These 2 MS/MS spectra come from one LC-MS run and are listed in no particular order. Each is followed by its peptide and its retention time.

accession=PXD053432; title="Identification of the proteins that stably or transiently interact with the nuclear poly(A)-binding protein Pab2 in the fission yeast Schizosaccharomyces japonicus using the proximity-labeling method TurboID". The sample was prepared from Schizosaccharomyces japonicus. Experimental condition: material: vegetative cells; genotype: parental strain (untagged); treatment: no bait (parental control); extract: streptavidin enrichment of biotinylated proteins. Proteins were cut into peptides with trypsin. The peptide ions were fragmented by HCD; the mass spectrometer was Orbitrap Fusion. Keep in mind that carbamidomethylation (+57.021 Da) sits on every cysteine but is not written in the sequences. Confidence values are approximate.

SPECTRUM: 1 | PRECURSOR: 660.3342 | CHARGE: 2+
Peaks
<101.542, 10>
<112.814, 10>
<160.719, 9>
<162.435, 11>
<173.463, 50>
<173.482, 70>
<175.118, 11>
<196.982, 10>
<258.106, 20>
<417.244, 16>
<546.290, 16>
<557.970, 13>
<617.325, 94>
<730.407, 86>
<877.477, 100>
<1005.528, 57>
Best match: GGAEQFIAEIER [0.99]
Fragment ions: 175.12 = y1+, 417.24 = y3+, 546.29 = y4+, 617.33 = y5+, 730.41 = y6+, 877.48 = y7+, 1005.53 = y8+, 258.11 = int(EQ)
Retention time: 49.6 min

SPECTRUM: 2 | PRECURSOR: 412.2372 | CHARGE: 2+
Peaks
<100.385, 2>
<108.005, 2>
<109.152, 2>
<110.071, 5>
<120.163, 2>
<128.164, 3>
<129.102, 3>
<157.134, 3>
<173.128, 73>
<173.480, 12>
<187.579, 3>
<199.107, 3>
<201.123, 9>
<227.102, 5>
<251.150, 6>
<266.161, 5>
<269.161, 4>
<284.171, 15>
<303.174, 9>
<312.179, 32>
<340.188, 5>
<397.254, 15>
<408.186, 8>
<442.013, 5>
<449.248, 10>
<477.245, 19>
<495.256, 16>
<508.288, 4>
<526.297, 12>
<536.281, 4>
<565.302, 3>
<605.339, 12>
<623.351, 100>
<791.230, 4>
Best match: SIPELHK [0.95]
Fragment ions: 284.17 = y2+, 397.25 = y3+, 526.30 = y4+, 623.35 = y5+, 312.18 = y5++, 201.12 = b2+, 129.10 = y1-H2O+, 266.16 = y2-H2O+, 508.29 = y4-H2O+, 605.34 = y5-H2O+, 303.17 = y5-H2O++, 173.13 = a2+, 199.11 = int(PE-CO), 227.10 = int(PE), 251.15 = int(LH), 340.19 = int(IPE), 477.25 = int(PELH), 110.07 = immonium H
Retention time: 19.6 min